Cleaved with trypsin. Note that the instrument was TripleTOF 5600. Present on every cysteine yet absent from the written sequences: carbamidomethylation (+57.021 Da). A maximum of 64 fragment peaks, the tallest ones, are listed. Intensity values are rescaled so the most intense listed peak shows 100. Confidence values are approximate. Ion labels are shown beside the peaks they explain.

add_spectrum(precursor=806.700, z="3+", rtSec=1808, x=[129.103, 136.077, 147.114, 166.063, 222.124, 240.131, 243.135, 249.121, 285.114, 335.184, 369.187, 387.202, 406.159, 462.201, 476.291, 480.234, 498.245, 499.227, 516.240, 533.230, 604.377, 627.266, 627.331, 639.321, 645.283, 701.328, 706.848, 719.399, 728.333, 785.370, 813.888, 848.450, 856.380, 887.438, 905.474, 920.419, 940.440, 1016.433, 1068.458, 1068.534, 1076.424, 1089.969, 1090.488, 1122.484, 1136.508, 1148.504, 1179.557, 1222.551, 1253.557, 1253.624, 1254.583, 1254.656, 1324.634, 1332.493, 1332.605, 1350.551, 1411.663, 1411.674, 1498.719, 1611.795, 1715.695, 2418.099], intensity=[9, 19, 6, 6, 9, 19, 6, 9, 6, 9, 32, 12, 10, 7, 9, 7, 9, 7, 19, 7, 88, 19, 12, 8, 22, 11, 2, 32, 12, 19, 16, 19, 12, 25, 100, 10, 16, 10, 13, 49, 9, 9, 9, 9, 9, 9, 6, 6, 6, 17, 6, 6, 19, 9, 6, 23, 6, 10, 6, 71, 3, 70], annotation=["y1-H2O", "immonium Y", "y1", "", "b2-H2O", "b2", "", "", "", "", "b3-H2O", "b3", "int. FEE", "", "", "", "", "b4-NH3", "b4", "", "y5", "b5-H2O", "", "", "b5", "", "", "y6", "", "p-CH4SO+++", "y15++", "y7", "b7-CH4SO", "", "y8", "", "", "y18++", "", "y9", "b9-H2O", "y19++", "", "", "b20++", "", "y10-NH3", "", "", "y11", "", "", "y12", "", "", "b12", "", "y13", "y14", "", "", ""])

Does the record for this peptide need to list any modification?
Yes, the following: cyclisation to pyroglutamate on the N-terminus and oxidation on M6.

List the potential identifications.
  (pyro)-QKFEEM(ox)QSSAGQYGEDLRSTK (prob. 99%)